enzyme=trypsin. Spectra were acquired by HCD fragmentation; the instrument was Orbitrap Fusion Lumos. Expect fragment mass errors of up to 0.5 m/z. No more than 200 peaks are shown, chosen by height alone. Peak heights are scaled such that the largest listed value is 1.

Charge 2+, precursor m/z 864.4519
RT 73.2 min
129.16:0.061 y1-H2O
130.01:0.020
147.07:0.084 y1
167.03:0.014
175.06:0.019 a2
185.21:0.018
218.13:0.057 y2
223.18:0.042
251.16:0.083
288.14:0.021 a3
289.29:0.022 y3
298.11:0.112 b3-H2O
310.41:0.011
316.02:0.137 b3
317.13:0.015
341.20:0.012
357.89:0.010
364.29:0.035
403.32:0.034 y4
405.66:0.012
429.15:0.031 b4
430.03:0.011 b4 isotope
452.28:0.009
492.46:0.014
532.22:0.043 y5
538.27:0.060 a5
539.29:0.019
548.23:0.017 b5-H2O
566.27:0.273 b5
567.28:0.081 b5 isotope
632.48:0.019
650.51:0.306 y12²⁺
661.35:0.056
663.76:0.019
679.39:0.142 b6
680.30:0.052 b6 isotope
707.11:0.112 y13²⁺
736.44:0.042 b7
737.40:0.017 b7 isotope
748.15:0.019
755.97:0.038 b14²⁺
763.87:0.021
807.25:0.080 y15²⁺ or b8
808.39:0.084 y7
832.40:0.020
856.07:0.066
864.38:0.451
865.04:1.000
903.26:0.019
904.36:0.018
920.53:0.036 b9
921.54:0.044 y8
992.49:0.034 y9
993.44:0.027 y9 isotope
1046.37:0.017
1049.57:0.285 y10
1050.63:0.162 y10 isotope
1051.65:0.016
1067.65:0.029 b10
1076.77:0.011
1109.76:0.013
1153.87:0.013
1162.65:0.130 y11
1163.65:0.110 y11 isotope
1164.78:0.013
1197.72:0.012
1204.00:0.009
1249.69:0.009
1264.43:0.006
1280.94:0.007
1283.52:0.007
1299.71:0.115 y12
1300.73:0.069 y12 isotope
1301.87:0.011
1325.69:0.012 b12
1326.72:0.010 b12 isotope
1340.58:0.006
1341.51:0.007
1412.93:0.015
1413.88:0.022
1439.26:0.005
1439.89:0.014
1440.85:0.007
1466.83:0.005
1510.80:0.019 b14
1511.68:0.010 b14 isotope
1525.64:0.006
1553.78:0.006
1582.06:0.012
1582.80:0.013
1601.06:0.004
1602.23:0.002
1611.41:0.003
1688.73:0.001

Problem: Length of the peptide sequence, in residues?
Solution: A total of 16 residues.

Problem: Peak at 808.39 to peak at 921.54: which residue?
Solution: The gap comes to 113.15. The residue that fits is leucine or isoleucine (L/I), residue mass 113.08.

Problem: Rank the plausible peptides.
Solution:
  DSIIHIGAIFEENAAK (0.99)

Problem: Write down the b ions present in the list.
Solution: b3, b4, b5, b6, b7, b9, b10, b12 and b14.

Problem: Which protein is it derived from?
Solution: Glutamate receptor ionotropic, delta-1 (Grid1, Q61627), residues 21 to 36.